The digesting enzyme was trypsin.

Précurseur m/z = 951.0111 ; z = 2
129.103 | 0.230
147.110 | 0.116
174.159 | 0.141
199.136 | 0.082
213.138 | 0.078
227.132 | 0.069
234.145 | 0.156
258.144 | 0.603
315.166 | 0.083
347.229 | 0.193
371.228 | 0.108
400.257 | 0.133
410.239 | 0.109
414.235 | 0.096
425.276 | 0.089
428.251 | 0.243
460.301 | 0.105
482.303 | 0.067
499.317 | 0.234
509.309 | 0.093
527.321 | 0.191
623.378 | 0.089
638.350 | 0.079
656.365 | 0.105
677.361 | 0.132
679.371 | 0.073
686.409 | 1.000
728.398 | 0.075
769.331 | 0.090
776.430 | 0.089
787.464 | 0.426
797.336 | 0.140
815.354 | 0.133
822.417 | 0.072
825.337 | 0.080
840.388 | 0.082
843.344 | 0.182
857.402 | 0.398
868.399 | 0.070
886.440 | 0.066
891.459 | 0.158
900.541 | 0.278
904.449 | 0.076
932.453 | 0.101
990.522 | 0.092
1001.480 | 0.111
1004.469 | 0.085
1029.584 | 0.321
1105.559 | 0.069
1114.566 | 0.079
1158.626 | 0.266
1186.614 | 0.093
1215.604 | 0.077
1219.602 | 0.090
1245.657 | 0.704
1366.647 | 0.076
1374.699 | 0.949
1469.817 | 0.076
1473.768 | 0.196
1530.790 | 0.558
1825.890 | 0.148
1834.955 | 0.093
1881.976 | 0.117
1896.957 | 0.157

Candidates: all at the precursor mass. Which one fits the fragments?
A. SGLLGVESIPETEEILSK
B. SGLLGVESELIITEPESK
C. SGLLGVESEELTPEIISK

Option C: SGLLGVESEELTPEIISK. The matched b and y ions number 12 for A, 12 for B and 19 for C.

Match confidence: very high
Peak annotations:
129.103 y(1)-H2O
234.145 y(2)
258.144 b(3)
347.229 y(3)
371.228 b(4)
400.257 a(5)
410.239 b(5)-H2O
428.251 b(5)
509.309 b(6)-H2O
527.321 b(6)
638.350 b(7)-H2O
656.365 b(7)
686.409 y(6)
787.464 y(7)
900.541 y(8)
1001.480 b(10)
1029.584 y(9)
1114.566 b(11)
1158.626 y(10)
1215.604 b(12)
1245.657 y(11)
1374.699 y(12)
1473.768 y(13)
1530.790 y(14)